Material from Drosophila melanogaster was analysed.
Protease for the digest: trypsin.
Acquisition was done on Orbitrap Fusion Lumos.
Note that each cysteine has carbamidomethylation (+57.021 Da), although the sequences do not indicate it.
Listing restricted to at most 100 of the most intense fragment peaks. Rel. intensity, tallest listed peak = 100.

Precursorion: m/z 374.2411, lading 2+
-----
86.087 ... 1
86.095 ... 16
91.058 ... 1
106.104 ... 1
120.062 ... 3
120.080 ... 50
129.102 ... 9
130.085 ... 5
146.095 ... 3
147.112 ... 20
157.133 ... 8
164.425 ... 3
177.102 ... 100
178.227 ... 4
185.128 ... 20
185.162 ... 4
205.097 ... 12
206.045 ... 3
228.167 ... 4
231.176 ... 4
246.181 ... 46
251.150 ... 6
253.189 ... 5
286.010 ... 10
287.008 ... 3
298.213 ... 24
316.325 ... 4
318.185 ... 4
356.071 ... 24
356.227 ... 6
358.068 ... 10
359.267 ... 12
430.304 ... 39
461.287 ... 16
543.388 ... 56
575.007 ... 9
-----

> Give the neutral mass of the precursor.
Mass (neutral) 746.468 Da, computed as (m/z − 1.00728) × 2.

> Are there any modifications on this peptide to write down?
No modifications to list.

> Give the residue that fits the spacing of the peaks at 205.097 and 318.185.
The observed gap, 113.088, agrees with the residue mass of leucine or isoleucine (L/I), 113.084.

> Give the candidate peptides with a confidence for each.
  GFLAIVK 0.98

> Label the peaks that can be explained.
immonium L/I: 86.095
immonium F: 120.080
y1-18: 129.102
y1-17: 130.085
y1: 147.112
int(LA-28): 157.133
a2: 177.102
int(LA): 185.128
b2: 205.097
y2: 246.181
int(LAI): 298.213
b3: 318.185
y3: 359.267
y4: 430.304
y5: 543.388

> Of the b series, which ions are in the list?
b2 and b3.